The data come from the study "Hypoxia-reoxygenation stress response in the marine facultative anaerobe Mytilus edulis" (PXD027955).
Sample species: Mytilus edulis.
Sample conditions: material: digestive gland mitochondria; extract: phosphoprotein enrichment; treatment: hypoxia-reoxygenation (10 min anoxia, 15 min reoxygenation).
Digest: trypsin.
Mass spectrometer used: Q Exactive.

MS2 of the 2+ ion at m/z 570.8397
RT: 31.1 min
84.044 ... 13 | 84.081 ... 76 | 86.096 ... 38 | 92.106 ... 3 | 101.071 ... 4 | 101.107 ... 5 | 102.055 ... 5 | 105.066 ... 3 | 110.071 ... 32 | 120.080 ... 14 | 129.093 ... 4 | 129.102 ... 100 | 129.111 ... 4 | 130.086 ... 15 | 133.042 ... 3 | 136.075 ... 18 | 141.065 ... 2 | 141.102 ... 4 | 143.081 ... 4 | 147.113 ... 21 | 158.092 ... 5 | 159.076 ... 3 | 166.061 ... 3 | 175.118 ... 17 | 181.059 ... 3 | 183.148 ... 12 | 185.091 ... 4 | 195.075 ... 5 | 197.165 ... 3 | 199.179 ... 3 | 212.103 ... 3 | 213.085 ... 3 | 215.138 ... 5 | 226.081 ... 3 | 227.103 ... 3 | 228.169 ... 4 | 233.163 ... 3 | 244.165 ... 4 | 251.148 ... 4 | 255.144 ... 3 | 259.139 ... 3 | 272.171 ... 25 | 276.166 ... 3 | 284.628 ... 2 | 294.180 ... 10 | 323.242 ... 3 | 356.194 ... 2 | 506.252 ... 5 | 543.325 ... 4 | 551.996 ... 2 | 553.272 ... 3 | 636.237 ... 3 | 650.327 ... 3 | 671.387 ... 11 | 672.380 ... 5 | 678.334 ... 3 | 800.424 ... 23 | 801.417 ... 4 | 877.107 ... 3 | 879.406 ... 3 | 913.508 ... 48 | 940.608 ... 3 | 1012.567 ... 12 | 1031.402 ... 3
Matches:
1) KVIEQTGIPR, firm
Modified residues: none
Monoisotopic mass: 1139.6663 Da
Precursor mass error: -1.2 ppm
Share of listed intensity explained: 47%
Bond coverage: 7 of 9
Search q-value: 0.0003
Marked peaks:
84.044  imm E-H2O
84.081  imm K-NH3
86.096  imm L/I
101.071  imm Q
101.107  a1
102.055  imm E
129.111  imm R
158.092  y1-NH3
175.118  y1
228.169  b2
255.144  y2-NH3
272.171  y2
323.242  b3-H2O
543.325  y5
671.387  y6
800.424  y7
913.508  y8
1012.567  y9